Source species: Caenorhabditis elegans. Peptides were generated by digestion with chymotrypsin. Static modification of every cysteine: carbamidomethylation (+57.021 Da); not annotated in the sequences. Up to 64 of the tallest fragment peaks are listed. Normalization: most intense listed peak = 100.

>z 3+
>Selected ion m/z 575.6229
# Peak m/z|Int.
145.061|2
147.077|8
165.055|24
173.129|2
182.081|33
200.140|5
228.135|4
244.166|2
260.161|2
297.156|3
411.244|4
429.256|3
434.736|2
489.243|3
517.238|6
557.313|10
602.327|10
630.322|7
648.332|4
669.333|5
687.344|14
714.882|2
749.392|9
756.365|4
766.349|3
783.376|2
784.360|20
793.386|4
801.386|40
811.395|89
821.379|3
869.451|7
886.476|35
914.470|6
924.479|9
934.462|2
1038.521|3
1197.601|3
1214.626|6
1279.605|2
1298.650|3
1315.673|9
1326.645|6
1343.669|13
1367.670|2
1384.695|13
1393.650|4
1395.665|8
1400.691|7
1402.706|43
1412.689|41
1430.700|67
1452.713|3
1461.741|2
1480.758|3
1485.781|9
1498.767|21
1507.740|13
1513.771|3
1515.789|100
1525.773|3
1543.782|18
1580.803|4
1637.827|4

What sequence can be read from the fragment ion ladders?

Given a precursor m/z of 575.6229 and a charge of 3+, the neutral mass equals 1723.847 Da.

y series, C-terminal residue first, counted from water plus a proton (19.018):
y1 182.081: +163.063 = Y
y ion 811.395: +629.314 = residues not identified by this step
y ion 924.479: +113.084 = L/I
y ion 1038.521: +114.042 = N
y ion 1452.713: +414.192 = residues not identified by this step
y ion 1580.803: +128.090 = K
y ion 1637.827: +57.024 = G
Whole peptide (MH+) minus the last y ion: 87.03 = S

The b series is read from the N-terminus and starts from a proton (1.007):
b2 145.061: +144.054 = a gap (could be G + S, in either order)
b4 429.256: +284.195 = a gap (could be K + R, in either order)
b6 687.344: +258.088 = possibly E + E
b7 801.386: +114.042 = N
b8 914.470: +113.084 = L/I
b ion 1214.626: +300.156 = residues not identified by this step
b ion 1343.669: +129.043 = E
b ion 1430.700: +87.031 = S
b ion 1543.782: +113.082 = L/I
Going from the last b ion to the whole peptide (MH+ minus water): 163.06 = Y

b 429.256 plus y 1452.713 differs from the neutral mass plus two protons by 156.11 = R

What the steps support is SGKR(258.088 Da)NL(300.156 Da)ESLY; they leave the rest open. L = Leu or Ile.

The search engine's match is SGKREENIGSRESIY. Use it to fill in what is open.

- EE: calculated 258.085, observed 258.088
- GSR: calculated 300.155, observed 300.156
Total: 1723.849 Da calculated, 1723.847 Da from the precursor.

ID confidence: 0.99
What each peak is: b2+ 145.061; y1+ 182.081; internal NI-CO 200.140; internal NI 228.135; b4-H2O+ 411.244; b4+ 429.256; b6-H2O+ 669.333; b6+ 687.344; b7-H2O+ 783.376; b7-NH3+ 784.360; y7-H2O+ 793.386; b7+ 801.386; y7+ 811.395; a8+ 886.476; b8+ 914.470; y8+ 924.479; y9+ 1038.521; b11-NH3+ 1197.601; b11+ 1214.626; a12+ 1315.673; b12-NH3+ 1326.645; b12+ 1343.669; a13+ 1402.706; b13-H2O+ 1412.689; b13+ 1430.700; y12+ 1452.713; a14+ 1515.789; b14-H2O+ 1525.773; b14+ 1543.782; y13+ 1580.803; y14+ 1637.827